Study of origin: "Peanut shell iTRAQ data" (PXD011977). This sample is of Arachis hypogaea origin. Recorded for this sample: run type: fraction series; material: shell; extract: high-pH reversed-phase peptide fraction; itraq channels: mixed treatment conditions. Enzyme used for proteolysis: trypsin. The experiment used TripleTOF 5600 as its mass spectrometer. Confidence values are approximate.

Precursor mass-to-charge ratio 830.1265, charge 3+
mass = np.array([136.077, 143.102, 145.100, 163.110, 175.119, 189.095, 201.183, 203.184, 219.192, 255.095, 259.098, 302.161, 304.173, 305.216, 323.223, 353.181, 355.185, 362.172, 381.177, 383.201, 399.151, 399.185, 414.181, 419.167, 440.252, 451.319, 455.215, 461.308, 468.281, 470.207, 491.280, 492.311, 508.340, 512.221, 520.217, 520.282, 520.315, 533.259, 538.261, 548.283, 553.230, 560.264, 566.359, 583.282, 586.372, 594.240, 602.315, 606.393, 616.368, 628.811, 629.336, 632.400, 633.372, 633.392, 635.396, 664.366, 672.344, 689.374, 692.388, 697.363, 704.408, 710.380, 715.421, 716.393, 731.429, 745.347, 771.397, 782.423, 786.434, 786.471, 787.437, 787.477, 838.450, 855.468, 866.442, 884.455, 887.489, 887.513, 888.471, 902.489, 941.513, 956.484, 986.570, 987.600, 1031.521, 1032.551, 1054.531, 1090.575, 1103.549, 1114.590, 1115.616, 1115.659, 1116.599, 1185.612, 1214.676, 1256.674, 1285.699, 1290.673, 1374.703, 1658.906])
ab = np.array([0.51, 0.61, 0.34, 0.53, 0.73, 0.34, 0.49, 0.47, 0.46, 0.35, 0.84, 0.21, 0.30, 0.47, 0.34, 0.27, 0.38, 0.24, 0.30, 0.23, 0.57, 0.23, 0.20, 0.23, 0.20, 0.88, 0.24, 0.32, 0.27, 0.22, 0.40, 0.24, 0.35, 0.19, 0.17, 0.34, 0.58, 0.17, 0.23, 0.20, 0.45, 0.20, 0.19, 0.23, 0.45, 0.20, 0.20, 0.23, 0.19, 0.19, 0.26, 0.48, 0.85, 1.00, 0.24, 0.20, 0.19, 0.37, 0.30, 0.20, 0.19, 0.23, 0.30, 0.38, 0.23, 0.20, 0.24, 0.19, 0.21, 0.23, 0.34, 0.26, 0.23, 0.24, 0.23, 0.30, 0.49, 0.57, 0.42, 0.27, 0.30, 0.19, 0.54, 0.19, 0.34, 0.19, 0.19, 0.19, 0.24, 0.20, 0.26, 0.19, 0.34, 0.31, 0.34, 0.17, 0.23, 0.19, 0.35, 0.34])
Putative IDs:
1) (itraq8)-SQLPGDEATAVEVTAEQLVAR 99%
Molecular formula: C99[13C]7H178N29[15N]O38; Monoisotopic mass: 2487.3124 Da; Error: +18.2 ppm; Cleavages seen: 13 of 20; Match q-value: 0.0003; Measured neutral mass: 2487.358 Da; Order not shown by the fragments: S1-L3, P4-G5, A8-T9, Q17-A20
Peak identities: b3 = 633.39, y1 = 175.12, y9 = 986.57, y8 = 887.49, whole tag = 305.22, y5 = 586.37, b7 = 1031.52, y11 = 1214.68, b9-18 = 1185.61, y6 = 715.42, b6 = 902.49, b5 = 787.48, y10 = 1115.62, a2 = 492.31, y12 = 1285.70, y7 = 786.43, b3-17 = 616.37